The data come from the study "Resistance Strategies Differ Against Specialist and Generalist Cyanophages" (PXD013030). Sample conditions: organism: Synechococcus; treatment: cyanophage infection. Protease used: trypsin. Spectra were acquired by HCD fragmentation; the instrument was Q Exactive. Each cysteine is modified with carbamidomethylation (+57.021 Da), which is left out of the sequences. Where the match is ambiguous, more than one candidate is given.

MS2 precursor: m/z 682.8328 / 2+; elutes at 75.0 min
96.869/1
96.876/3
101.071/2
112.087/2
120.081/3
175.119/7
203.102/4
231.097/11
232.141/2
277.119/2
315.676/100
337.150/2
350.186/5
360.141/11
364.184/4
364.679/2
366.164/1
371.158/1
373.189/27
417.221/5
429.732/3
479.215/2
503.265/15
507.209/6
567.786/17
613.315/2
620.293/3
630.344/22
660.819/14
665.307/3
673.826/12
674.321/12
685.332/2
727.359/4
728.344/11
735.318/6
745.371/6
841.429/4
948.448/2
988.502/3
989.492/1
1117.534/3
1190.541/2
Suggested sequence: TEEFLN[Deamidated]GRGQGR
Certainty: 0.99
PTMs: deamidation on N6
Molecular formula: C56H89N19O21
Monoisotopic mass: 1363.6480 Da
Precursor mass error: +2.2 ppm
Order not shown by the fragments: T1-E2, G7-R8, G9-Q10
Ion assignments: y(6)^2+ = 315.676, y(7)^2+ = 373.189, y(6) = 630.344, y(10)^2+ = 567.786, y(9)^2+ = 503.265, parent-17^2+ = 674.321, parent-18^2+ = 673.826, b(3) = 360.141, y(7)-17 = 728.344, b(2) = 231.097, y(1) = 175.119, y(7) = 745.371, b(4) = 507.209, b(6) = 735.318, y(4) = 417.221, a(2) = 203.102, y(8)-17 = 841.429, imm(F) = 120.081, y(8)^2+ = 429.732, y(9)-17 = 988.502, y(10)-17 = 1117.534, b(5) = 620.293, a(4) = 479.215, imm(R-17) = 112.087, y(2) = 232.141, y(6)-17 = 613.315, y(7)-17^2+ = 364.679, b(8) = 948.448, b(11) = 1190.541, imm(Q) = 101.071, internal EF = 277.119